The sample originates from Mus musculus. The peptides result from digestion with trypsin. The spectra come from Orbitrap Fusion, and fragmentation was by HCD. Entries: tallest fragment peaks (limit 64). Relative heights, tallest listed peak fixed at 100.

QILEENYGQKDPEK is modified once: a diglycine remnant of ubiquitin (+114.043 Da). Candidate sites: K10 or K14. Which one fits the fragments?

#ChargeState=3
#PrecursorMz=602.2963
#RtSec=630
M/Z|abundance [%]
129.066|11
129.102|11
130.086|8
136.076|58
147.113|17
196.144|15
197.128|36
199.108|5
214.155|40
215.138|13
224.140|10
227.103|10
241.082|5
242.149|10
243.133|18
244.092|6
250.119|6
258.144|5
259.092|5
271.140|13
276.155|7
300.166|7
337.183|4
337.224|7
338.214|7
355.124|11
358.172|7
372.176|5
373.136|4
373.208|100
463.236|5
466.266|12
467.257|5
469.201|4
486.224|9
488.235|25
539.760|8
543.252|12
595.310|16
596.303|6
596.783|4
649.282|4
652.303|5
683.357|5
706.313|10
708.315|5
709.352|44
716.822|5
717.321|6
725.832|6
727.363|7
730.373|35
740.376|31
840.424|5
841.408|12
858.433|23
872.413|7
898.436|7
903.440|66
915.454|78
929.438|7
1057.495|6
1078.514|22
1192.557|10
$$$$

The signal assigned to y1 at 147.113, y3 at 373.208 and y4 at 488.235 is compatible with K10 and not with K14. The site is K10, and the peptide is written QILEENYGQK(+114.04)DPEK.

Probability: 99%
Peak labels:
ion	m/z
y1-18	129.102
y1-17	130.086
Y immonium	136.076
y1	147.113
int PE-28	199.108
a2	214.155
int LE-28	215.138
b2-18	224.140
int PE	227.103
int EE-18	241.082
b2	242.149
int LE	243.133
int EN	244.092
y2-18	258.144
int EE	259.092
y2	276.155
b3-18	337.224
int EEN-18	355.124
int K(+114.04)D	358.172
int LEE	372.176
int EEN	373.136
y3	373.208
b4-18	466.266
y4	488.235
y8^2	539.760
int GQK(+114.04)D	543.252
b5-18	595.310
y9^2	596.783
y10-18^2	652.303
b6-18	709.352
y11-18^2	716.822
y11-18^2 13C	717.321
y11^2	725.832
b6	727.363
y5	730.373
y6-18	840.424
y6-17	841.408
y6	858.433
b7-18	872.413
y7	915.454
b8-18	929.438
b9-18	1057.495
y8	1078.514
y9	1192.557